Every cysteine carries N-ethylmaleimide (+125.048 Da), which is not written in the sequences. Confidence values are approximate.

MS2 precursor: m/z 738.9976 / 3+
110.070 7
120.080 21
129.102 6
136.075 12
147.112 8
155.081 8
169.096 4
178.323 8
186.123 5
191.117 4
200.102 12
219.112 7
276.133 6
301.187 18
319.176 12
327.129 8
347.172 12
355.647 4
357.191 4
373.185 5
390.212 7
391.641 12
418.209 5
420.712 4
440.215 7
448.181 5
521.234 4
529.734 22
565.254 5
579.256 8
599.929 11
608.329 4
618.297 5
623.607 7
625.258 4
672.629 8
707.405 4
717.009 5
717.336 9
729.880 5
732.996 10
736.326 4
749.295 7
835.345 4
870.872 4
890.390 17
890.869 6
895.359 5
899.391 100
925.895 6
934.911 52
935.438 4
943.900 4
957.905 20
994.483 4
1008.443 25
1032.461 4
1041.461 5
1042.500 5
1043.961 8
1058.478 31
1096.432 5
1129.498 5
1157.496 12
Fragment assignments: y17++ (899.391); y18++ (934.911); y11+ (1058.478); y19++ (1008.443); imm(F) (120.080); y3+ (301.187); y9+ (890.390); b11+ (1157.496); b4+ (347.172); imm(Y) (136.075); b3+ (200.102); a4+ (319.176); p-H2O+++ (732.996); y1+ (147.112); y19+++ (672.629); y20++ (1043.961); internal PG (155.081); internal AF (219.112); a5+ (390.212); internal GAF (276.133); y18-H2O++ (925.895); y1-H2O+ (129.102); y17-NH3++ (890.869); y2-H2O+ (186.123); b9+ (895.359); b5+ (418.209); a11+ (1129.498); y6+ (618.297); y11-NH3+ (1041.461); y11-NH3++ (521.234); internal AF-CO (191.117); internal AP (169.096)
Proposed peptides:
1) AGAFAPNDIYVPAGNTGMEPGK, carrying a calcium ion in place of two protons (+37.947 Da) at an undetermined site, possible
Neutral mass: 2213.971 Da

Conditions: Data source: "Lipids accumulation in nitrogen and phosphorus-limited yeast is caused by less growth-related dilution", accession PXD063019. Species listed for the study: Yarrowia lipolytica and Rhodotorula toruloides. Sample conditions: strain: IFO0880; material: cells; method: label-free data-dependent acquisition, Orbitrap Fusion Lumos. The peptides come from proteins digested with trypsin. Fragmentation mode: HCD.